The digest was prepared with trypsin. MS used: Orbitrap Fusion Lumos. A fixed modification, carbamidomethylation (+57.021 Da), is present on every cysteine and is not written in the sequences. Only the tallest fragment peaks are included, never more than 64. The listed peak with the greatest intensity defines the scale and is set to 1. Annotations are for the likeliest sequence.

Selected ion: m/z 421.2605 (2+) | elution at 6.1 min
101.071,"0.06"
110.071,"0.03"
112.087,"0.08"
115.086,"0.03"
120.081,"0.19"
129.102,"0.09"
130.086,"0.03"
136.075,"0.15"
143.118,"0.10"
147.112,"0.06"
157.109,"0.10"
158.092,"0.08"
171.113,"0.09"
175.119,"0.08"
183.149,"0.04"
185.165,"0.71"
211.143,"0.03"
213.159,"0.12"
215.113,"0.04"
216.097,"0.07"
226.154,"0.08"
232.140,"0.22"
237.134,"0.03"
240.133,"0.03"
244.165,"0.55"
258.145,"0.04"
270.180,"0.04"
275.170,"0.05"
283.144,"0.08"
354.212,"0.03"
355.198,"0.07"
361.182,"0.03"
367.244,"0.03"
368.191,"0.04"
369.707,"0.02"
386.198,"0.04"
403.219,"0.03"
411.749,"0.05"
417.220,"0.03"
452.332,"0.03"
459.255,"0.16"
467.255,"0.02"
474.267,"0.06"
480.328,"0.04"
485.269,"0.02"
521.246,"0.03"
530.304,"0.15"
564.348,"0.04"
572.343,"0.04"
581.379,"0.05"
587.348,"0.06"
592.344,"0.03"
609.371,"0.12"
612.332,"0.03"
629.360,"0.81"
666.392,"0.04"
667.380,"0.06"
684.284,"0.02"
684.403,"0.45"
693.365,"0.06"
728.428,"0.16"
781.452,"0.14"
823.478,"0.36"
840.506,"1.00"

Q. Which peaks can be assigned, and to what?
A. 147.112: y1+, 244.165: y2+, 459.255: y4+, 572.343: y5+, 629.360: y6+, 728.428: y7+, 213.159: b2+, 270.180: b3+, 129.102: y1-H2O+, 130.086: y1-NH3+, 226.154: y2-H2O+, 354.212: y3-H2O+, 355.198: y3-NH3+, 612.332: y6-NH3+, 185.165: a2+, 240.133: int. GIS-H2O, 258.145: int. GIS, 101.071: imm. Q

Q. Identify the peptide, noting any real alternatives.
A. LVGISQPK
Estimated confidence: 0.99
Also possible: n/a

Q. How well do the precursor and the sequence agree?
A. Using the theoretical m/z of 421.2607, one obtains an error of -0.5 ppm.

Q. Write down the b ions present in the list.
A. b2 and b3.

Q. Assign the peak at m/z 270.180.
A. m/z 270.180, ion b3+, the first 3 residues (LVG), charge 1+.

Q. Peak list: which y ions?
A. y1, y2, y4, y5, y6 and y7.